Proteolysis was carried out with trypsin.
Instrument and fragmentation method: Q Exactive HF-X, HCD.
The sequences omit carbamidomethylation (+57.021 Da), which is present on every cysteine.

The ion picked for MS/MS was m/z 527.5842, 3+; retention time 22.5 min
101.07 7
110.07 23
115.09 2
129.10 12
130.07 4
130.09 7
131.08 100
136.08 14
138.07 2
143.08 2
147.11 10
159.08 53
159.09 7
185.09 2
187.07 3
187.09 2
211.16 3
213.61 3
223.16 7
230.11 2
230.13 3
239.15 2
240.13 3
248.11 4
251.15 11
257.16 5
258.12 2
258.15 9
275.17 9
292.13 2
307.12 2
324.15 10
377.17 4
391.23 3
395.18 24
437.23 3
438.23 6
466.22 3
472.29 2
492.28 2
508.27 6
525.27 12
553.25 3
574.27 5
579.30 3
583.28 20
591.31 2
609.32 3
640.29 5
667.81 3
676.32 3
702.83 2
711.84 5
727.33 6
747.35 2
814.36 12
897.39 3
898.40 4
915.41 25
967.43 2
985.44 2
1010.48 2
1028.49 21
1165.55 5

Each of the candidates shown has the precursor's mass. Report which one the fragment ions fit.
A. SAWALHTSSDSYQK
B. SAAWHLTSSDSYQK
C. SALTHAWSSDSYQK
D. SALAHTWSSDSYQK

SAAWHLTSSDSYQK, candidate B.

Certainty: high
Explained peaks:
* 101.07 = Q immonium
* 110.07 = H immonium
* 115.09 = int(AA-CO)
* 129.10 = y1-H2O
* 130.09 = y1-NH3
* 131.08 = a2
* 136.08 = Y immonium
* 143.08 = int(AA)
* 147.11 = y1
* 159.08 = b2
* 159.09 = W immonium
* 223.16 = int(HL-CO)
* 230.11 = b3
* 230.13 = int(AW-CO)
* 251.15 = int(HL)
* 257.16 = y2-H2O
* 258.12 = int(AW)
* 258.15 = y2-NH3
* 275.17 = y2
* 292.13 = int(YQ)
* 324.15 = int(WH)
* 395.18 = int(AWH)
* 437.23 = int(WHL)
* 438.23 = y3
* 466.22 = int(AAWH)
* 508.27 = int(AWHL)
* 525.27 = y4
* 553.25 = b5
* 574.27 = y10-H2O++
* 583.28 = y10++
* 640.29 = y5
* 667.81 = y11-NH3++
* 676.32 = y11++
* 702.83 = y12-H2O++
* 711.84 = y12++
* 727.33 = y6
* 747.35 = y13++
* 814.36 = y7
* 897.39 = y8-H2O
* 915.41 = y8
* 1010.48 = y9-H2O
* 1028.49 = y9
* 1165.55 = y10